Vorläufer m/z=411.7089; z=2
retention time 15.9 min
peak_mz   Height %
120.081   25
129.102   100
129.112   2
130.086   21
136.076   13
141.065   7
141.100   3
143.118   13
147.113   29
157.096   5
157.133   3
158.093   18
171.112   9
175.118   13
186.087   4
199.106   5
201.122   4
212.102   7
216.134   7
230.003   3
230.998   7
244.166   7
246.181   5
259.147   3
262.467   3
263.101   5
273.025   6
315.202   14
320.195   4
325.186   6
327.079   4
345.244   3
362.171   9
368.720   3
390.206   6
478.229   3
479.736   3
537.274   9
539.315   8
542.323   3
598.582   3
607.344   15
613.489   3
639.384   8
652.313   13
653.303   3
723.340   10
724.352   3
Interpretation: VADFGASR
Estimated confidence: 95%
Mods: none | Elemental formula: C35H55N11O12 | Theoretical neutral mass: 821.4032 Da | Error: +0.1 ppm | Share of listed intensity explained: 25% | Backbone bonds with an ion: 5 of 7 | Measured neutral mass: 821.403 Da | Order not shown by the fragments: G5-S7
Annotation:
ion	m/z
F immonium	120.081
R immonium	129.112
a2	143.118
y1-NH3	158.093
b2	171.112
y1	175.118
y7(2+)	362.171
y4	390.206
y5	537.274
y7	723.340

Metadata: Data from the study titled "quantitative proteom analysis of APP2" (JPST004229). The sample was prepared from Arabidopsis thaliana. The study examines how Rubisco large subunit (RbcL) in Arabidopsis is processed at its N-terminus by chloroplast aminopeptidases (MetAP1C, AMPP2) and the acetyltransferase GNAT7. It asks how disrupting this pathway affects Rubisco assembly, stimulation and stability. This dataset is a quantitative proteome analysis related to AMPP2. Protein digestion was performed with trypsin. Spectra were acquired by HCD fragmentation; the instrument was Orbitrap Exploris 480.